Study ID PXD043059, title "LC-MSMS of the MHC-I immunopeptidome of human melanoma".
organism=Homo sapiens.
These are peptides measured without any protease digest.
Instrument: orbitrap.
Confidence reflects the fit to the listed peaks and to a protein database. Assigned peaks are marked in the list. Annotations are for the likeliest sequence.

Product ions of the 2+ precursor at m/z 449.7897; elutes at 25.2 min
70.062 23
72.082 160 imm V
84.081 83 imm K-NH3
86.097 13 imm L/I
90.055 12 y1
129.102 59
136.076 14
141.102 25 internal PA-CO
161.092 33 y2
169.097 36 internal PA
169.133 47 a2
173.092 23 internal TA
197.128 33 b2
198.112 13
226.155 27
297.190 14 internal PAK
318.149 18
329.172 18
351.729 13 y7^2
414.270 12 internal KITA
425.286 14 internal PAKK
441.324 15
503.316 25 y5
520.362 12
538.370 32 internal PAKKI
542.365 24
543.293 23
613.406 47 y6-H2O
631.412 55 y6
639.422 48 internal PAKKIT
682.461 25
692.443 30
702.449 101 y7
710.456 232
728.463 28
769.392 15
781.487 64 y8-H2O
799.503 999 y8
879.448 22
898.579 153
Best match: VPAKKITAA
Reliability: confident, 99%
Molecular formula: C41H75N11O11
Precursor error: +0.1 ppm
Bonds covered: 6 of 8
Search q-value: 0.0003
Source protein: Large ribosomal subunit protein eL14 (RPL14, P50914)
Taxon: Homo sapiens
Measured neutral mass: 897.565 Da